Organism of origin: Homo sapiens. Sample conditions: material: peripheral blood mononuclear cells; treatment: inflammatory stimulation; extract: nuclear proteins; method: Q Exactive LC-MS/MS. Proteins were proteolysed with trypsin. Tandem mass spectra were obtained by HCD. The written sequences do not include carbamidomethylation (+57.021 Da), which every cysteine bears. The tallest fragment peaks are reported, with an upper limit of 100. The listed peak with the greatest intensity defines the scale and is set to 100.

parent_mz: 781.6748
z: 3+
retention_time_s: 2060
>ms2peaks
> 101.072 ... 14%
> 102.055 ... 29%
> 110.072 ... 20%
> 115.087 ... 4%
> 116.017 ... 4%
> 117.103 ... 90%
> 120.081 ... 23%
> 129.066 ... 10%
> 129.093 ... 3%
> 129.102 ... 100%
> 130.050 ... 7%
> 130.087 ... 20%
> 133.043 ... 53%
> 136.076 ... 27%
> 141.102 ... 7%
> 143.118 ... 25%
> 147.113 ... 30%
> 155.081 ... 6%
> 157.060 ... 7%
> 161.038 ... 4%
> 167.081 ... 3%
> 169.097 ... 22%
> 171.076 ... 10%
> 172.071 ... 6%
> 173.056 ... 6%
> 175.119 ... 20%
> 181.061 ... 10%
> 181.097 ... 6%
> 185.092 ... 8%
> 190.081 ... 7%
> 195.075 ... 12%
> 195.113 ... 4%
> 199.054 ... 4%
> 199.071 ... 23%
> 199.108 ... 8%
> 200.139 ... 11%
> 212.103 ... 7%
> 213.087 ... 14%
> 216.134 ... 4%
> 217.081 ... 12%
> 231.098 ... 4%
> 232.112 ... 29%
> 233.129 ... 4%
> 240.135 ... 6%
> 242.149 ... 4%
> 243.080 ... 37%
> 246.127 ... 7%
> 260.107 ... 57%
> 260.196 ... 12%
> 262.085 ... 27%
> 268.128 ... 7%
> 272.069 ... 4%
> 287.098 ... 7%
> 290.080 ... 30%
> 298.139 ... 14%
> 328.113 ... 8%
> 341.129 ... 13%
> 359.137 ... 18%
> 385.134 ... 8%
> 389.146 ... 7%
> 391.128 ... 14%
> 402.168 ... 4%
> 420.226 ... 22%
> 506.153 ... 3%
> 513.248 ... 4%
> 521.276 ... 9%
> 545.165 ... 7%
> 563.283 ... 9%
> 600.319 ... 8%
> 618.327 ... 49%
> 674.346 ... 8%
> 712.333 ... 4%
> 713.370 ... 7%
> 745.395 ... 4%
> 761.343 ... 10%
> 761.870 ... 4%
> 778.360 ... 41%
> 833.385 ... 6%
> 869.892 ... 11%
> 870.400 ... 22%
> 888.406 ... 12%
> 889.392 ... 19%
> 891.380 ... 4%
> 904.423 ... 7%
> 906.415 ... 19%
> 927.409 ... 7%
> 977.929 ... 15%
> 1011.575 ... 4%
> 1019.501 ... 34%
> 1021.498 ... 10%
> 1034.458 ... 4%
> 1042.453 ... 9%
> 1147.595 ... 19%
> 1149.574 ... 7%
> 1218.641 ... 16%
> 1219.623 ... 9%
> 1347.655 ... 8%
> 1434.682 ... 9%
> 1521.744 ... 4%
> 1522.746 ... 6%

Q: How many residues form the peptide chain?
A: It contains 20 residues.

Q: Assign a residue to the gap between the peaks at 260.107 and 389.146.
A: That is a gap of 129.039, so it matches glutamate (E) (residue mass 129.043).

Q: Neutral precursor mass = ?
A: It is 2342.003 Da, since (m/z − 1.00728) × 3 gives that value.

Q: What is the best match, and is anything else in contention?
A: VCETDGCSSEAKLQCPTCIK (almost certain)

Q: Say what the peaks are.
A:
  129.102 y(1)-H2O
  260.107 b(2)
  133.043 imm(C(cam))
  618.327 y(5)
  778.360 y(6)
  1019.501 y(8)
  147.113 y(1)
  232.112 a(2)
  102.055 imm(E)
  870.400 y(15)^2+ M+1
  420.226 y(3)
  130.087 y(1)-NH3
  1147.595 y(9)
  889.392 y(7)-NH3
  906.415 y(7)
  359.137 CPT internal
  1218.641 y(10)
  977.929 y(17)^2+
  101.072 imm(Q)
  391.128 CET internal
  341.129 CPT-H2O internal
  888.406 y(7)-H2O
  260.196 y(2)
  869.892 y(15)^2+
  761.343 y(6)-NH3
  521.276 y(4)
  1434.682 y(12)
  1042.453 y(18)^2+
  1347.655 y(11)
  674.346 y(11)^2+
  600.319 y(5)-H2O
  389.146 b(3)
  927.409 y(16)^2+
  1522.746 y(13) M+1
  1521.744 y(13)
  506.153 CETD internal

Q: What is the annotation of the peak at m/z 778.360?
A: m/z 778.360 is due to y(6), that is, the last 6 residues (CPTCIK), charge 1+.

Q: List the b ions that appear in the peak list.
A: b2 and b3.